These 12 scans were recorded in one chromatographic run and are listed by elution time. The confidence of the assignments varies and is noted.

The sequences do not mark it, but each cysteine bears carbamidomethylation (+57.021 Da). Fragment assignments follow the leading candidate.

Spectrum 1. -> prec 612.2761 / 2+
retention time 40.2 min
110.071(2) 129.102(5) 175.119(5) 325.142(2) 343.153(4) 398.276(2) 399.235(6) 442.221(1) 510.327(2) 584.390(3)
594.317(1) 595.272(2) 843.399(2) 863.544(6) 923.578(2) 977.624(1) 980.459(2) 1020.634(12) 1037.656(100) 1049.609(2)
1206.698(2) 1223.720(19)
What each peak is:
immonium H 110.071
y1+ 175.119
y6+ 843.399
y7+ 980.459
Candidate: DQHDVYQYR (confidence 0.80)

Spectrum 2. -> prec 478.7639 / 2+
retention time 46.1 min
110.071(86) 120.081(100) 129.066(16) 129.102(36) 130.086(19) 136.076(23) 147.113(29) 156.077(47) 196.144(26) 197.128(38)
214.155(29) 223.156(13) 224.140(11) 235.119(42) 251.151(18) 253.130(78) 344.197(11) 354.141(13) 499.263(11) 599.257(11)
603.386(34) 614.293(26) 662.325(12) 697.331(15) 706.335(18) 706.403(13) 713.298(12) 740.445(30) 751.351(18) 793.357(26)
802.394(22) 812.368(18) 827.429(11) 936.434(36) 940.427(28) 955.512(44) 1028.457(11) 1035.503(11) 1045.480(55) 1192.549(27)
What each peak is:
immonium H 110.071
immonium F 120.081
y1-H2O+ 129.102
y1-NH3+ 130.086
y1+ 147.113
int. PFV 344.197
b3+ 354.141
y5+ 603.386
b6+ 697.331
y6+ 740.445
Candidate: SEHPFVLK (confidence 0.98)
PTMs: none
Elemental formula: C45H69N11O12

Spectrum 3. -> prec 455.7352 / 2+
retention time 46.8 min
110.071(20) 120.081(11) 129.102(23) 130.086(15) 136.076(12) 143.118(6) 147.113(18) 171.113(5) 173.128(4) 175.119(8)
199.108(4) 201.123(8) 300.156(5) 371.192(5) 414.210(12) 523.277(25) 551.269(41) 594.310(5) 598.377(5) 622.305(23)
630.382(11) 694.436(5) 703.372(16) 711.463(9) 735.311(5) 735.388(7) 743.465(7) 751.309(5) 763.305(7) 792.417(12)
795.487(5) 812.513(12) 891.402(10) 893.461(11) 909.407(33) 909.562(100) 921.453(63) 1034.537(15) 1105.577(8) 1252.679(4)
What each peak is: none
Candidate: unidentified

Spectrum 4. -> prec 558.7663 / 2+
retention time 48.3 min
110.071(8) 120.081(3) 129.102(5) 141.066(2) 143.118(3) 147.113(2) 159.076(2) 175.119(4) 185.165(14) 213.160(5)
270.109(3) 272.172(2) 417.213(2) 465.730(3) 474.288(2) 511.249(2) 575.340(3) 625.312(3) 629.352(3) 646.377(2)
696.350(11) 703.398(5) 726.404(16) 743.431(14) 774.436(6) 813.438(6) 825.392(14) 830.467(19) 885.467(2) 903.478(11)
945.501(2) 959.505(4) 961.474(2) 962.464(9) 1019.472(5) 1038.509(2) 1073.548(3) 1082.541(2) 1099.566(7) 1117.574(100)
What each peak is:
immonium H 110.071
immonium F 120.081
y1+ 175.119
y5+ 625.312
y6+ 696.350
y7+ 825.392
y9+ 1019.472
Candidate: PGHEAFTAMR (confidence 0.95)
PTMs: none
Elemental formula: C48H73N15O14S

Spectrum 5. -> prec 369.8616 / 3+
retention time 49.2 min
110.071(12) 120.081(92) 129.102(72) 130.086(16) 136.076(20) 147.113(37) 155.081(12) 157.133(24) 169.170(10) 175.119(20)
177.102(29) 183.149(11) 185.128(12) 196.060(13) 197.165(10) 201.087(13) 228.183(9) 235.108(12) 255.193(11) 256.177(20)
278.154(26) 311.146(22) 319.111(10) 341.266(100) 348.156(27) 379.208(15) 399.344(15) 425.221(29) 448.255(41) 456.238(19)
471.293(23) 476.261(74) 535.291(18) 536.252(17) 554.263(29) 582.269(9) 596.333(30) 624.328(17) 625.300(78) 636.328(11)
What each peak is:
immonium F 120.081
y1-H2O+ 129.102
y1-NH3+ 130.086
y1+ 147.113
y4+ 448.255
Candidate: MAKPTMPGFK (confidence 0.60)

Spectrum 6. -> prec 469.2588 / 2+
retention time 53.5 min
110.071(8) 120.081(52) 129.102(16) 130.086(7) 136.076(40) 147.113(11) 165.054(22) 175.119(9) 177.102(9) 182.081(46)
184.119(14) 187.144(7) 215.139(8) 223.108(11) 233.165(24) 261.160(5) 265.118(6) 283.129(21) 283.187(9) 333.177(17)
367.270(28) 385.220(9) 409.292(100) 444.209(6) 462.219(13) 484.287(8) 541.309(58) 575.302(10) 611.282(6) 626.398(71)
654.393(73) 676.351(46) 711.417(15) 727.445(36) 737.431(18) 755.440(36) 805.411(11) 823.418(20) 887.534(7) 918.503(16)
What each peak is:
immonium F 120.081
y1-H2O+ 129.102
y1-NH3+ 130.086
y1+ 147.113
a2+ 233.165
b2+ 261.160
y3+ 333.177
y4-H2O+ 444.209
y4+ 462.219
y5+ 575.302
y6+ 676.351
y7-H2O+ 805.411
y7+ 823.418
Candidate: LFTIEGEK picked at isotope +1 (confidence 0.99)
PTMs: none
Elemental formula: C43H69N9O14

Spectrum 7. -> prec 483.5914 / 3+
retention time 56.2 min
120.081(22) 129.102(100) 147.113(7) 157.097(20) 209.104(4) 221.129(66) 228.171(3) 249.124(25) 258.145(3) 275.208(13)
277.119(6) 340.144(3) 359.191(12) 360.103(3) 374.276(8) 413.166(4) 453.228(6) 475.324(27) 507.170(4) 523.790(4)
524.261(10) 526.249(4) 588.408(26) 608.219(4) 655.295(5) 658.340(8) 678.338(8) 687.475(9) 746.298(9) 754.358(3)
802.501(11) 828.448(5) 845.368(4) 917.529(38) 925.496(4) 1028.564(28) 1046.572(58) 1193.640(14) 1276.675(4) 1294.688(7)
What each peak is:
y1-H2O+ 129.102
y1+ 147.113
b2+ 209.104
b3+ 340.144
y3+ 359.191
b4+ 453.228
b5+ 524.261
y6+ 658.340
b7+ 678.338
y8+ 828.448
y9+ 925.496
y13-NH3+ 1294.688
Candidate: HAMIAPGLGLEPDK (confidence 0.90)
PTMs: none
Elemental formula: C64H105N17O19S

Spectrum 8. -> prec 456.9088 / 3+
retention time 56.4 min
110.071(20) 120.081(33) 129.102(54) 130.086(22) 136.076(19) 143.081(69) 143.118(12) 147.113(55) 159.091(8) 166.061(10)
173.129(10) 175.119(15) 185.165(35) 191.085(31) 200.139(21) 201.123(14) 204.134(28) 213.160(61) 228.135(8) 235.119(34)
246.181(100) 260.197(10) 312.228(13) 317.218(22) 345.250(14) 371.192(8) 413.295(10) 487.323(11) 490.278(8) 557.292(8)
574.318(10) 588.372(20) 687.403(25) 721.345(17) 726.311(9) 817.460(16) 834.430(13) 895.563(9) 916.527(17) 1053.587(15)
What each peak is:
immonium H 110.071
y1-H2O+ 129.102
y1-NH3+ 130.086
y1+ 147.113
a2+ 191.085
y2+ 204.134
y3+ 317.218
y5+ 487.323
y8+ 817.460
y9+ 916.527
y10+ 1053.587
Candidate: SMPHVGCIGIIGK (confidence 0.99)
PTMs: only the fixed ones
Elemental formula: C59H101N17O16S2

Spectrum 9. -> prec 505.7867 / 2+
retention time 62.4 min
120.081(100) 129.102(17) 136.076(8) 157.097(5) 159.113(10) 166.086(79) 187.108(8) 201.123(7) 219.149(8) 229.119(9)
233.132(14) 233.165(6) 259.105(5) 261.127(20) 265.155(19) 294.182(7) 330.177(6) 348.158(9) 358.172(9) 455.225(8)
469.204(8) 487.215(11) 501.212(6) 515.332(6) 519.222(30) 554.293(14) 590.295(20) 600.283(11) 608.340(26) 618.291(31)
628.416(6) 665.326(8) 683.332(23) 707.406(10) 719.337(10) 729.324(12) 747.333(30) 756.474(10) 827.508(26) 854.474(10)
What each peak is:
immonium F 120.081
a2+ 129.102
b2+ 157.097
y2+ 294.182
y6+ 608.340
y7+ 707.406
y8+ 854.474
Candidate: GVFVGSGIFK (confidence 0.80)

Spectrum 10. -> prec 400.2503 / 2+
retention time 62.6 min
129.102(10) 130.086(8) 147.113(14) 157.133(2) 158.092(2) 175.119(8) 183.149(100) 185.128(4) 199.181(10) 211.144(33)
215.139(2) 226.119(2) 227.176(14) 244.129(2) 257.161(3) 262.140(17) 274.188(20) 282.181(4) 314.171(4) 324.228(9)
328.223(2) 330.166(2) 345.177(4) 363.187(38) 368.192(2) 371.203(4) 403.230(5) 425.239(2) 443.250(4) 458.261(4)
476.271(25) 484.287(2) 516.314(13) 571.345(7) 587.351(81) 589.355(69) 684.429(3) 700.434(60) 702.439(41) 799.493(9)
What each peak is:
y1-H2O+ 129.102
y1-NH3+ 130.086
y1+ 147.113
a2+ 183.149
int. IL-CO 199.181
b2+ 211.144
int. LT 215.139
int. IL 227.176
y2-H2O+ 244.129
y2+ 262.140
b3+ 324.228
int. LLT 328.223
int. LTD 330.166
y3-H2O+ 345.177
y3+ 363.187
int. LLTD 443.250
y4-H2O+ 458.261
y4+ 476.271
y5-H2O+ 571.345
y5+ 589.355
y6-H2O+ 684.429
y6+ 702.439
parent+ 799.493
Candidate: PILLTDK (confidence 0.99)
PTMs: none
Elemental formula: C37H66N8O11

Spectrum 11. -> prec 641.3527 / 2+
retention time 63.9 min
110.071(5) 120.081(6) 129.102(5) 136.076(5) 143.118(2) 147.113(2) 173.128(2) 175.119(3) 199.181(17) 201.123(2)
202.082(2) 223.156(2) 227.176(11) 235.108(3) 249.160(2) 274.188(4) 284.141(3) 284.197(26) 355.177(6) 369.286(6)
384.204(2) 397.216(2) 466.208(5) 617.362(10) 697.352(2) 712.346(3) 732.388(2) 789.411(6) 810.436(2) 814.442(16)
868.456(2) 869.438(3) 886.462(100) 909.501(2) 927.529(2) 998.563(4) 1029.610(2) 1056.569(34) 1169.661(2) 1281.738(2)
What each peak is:
y1+ 175.119
b2+ 284.141
b3+ 355.177
y8+ 814.442
y9+ 927.529
y10+ 998.563
Candidate: PWAIPVGSEIGR (confidence 0.70)

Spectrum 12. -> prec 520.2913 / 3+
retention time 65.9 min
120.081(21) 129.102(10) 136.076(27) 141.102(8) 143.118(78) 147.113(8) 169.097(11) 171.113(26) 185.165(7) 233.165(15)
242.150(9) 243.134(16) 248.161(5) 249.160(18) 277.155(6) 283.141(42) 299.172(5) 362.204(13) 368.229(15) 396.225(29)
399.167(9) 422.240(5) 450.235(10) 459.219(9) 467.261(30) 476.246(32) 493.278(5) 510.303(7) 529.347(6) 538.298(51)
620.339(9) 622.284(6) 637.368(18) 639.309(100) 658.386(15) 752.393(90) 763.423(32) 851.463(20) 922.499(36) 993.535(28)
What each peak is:
y1-H2O+ 129.102
immonium Y 136.076
int. PA-CO 141.102
a2+ 143.118
y1+ 147.113
int. PA 169.097
b2+ 171.113
int. AAV 242.150
y2+ 248.161
int. LY-CO 249.160
int. LY 277.155
int. PAN 283.141
int. ANL 299.172
y3+ 362.204
int. PANL 396.225
y4-NH3+ 459.219
int. PANLA 467.261
y4+ 476.246
int. PANLAA 538.298
b7-NH3+ 620.339
y5-NH3+ 622.284
b7+ 637.368
y5+ 639.309
y6+ 752.393
y7+ 851.463
y8+ 922.499
y9+ 993.535
Candidate: AVPANLAAVLYNNTK (confidence 0.99)
PTMs: none
Elemental formula: C70H115N19O21

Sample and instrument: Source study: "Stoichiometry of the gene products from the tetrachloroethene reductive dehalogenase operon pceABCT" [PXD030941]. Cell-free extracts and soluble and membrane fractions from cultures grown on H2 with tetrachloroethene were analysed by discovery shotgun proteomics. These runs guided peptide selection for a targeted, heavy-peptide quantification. Protease for the digest: trypsin. The peptides were measured on Orbitrap Exploris 480.